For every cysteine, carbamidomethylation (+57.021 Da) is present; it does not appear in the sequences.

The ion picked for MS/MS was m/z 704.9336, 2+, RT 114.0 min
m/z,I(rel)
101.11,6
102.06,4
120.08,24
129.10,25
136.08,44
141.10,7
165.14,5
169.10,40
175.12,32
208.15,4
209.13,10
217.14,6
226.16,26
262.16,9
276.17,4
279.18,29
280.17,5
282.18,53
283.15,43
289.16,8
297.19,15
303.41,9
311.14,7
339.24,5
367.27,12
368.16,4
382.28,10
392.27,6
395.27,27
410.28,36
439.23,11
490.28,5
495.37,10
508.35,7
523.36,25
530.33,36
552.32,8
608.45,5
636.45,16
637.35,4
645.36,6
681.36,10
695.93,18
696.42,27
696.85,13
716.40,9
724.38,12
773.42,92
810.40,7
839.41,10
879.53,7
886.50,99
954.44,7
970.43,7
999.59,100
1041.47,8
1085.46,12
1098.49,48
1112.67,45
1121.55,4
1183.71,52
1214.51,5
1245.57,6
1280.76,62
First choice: KPAIIIGADLLER, high, 99%
Modifications: none; Elemental formula: C64H113N17O18; Share of listed intensity explained: 71%; Bonds covered: 10 of 12; Precursor neutral mass: 1407.853 Da; Order not fixed by the main ion series: L10-E12
Assigned peaks:
y9 999.59
y8 886.50
y7 773.42
y12 1280.76
int(PAI) 282.18
y11 1183.71
y10 1112.67
int(PA) 169.10
b4 410.28
y4 530.33
y1 175.12
b3-H2O 279.18
precursor-NH3²⁺ 696.42
int(PAII) 395.27
b2 226.16
b5 523.36
precursor-H2O²⁺ 695.93
b6 636.45
b3 297.19
b2-NH3 209.13
a4 382.28
a5 495.37
y6 716.40
b9 879.53
int(PA-CO) 141.10
int(PAIII) 508.35
y5 645.36
a1 101.11
b4-H2O 392.27
b3-NH3 280.17
a6 608.45
b2-H2O 208.15
Imm-E 102.06

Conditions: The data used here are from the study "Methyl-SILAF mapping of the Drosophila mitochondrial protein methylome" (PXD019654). organism=Drosophila melanogaster. The protease here was trypsin. Fragment ions were generated by HCD.